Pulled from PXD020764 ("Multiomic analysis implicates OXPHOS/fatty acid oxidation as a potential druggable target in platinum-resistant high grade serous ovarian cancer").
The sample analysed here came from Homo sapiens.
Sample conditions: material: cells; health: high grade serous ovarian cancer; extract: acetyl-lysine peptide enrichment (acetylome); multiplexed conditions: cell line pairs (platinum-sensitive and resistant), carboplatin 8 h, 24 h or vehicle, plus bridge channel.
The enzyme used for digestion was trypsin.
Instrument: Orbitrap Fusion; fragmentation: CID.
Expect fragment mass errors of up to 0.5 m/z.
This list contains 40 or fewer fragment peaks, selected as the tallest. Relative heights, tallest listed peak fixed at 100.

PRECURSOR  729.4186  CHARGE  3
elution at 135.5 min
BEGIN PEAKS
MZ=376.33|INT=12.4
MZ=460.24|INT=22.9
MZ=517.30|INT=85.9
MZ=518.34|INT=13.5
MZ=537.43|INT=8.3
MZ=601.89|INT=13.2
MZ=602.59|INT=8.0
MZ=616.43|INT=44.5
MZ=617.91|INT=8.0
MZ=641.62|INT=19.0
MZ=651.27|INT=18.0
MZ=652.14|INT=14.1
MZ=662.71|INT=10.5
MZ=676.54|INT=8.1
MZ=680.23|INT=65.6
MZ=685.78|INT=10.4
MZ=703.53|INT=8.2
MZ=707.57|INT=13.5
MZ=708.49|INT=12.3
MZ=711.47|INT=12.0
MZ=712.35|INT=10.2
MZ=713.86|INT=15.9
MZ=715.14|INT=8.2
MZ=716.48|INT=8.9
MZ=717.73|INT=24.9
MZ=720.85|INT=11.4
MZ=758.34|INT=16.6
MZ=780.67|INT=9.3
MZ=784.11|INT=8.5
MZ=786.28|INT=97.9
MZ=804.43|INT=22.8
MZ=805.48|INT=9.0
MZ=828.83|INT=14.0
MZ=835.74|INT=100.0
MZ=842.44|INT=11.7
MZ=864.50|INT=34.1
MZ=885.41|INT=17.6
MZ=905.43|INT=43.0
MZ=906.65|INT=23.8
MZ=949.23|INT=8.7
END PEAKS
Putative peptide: [+229.1629]-TFVNITPAEVGVLVGK[+42.0106]DR (secure)
PTMs: a TMT 6/10/11-plex tag on the N-terminus and acetylation on K16 | Formula: C96[13C]4H165N24[15N]O29 | Explained intensity: 69% | Bonds covered: 9 of 17 | From protein: Profilin-1 (PFN1, P07737) | Location: 39-56 | Precursor neutral mass: 2185.234 Da | Stretches of unproven order: T1-I5, P7-E9, V12-L13, D17-R18
Ions assigned: 460.24 (y3); 517.30 (y4); 518.34 (y4+i); 537.43 (y15(3+) or b8(2+)); 601.89 (b9(2+)); 616.43 (y5); 641.62 (y12(2+)); 651.27 (b10(2+)); 680.23 (b11(2+)); 711.47 (y6-18); 786.28 (b13(2+)); 804.43 (b5); 835.74 (b14(2+)); 864.50 (b15(2+)); 885.41 (y8); 905.43 (b6); 949.23 (b16(2+))